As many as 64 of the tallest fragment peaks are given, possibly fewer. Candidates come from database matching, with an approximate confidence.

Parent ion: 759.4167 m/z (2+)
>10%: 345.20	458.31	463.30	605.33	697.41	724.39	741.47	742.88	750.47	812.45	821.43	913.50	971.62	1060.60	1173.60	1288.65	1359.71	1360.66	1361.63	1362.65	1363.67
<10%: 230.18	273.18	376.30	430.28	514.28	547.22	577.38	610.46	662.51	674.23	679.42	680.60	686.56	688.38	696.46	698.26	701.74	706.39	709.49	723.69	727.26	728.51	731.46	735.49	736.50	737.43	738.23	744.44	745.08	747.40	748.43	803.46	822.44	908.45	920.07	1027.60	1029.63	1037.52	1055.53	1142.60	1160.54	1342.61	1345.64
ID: [+229.1629]-DIFTDSFSK[+229.1629] [high, 99%]
Modifications: a TMT 6/10/11-plex tag on the N-terminus and a TMT 6/10/11-plex tag on K9; Formula: C64[13C]8H110N12[15N]2O21; Calculated monoisotopic mass: 1516.8179 Da; Mass error: +0.6 ppm; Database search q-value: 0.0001; Species: Homo sapiens
Peak annotations:
ion	m/z
y1	376.30
y2	463.30
y3	610.46
y4	697.41
y5	812.45
y6	913.50
y7	1060.60
y8	1173.60
b1	345.20
b2	458.31
b3	605.33
b4	706.39
b5	821.43
b6	908.45
b7	1055.53
b8	1142.60
y4-H2O	679.42
b4-H2O	688.38
b5-H2O	803.46
b7-H2O	1037.52
a2	430.28
a3	577.38
a7	1027.60
p-H2O++	750.47
y4 M+1	698.26
b5 M+1	822.44

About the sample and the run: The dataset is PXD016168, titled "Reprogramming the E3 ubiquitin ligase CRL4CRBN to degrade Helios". Material from Homo sapiens was analysed. Conditions of this sample: run type: fraction series; strain: Jurkat; material: cells; health: T-cell acute lymphoblastic leukemia cell line; time: 4 hours; tmt channels: vehicle (DMSO) x3, ALV1 1 µM, ALV2 1 µM; fraction: 3. The peptides result from digestion with trypsin. Tandem mass spectra were obtained on Orbitrap Fusion Lumos by means of CID fragmentation. Fragment tolerance: 0.5 m/z.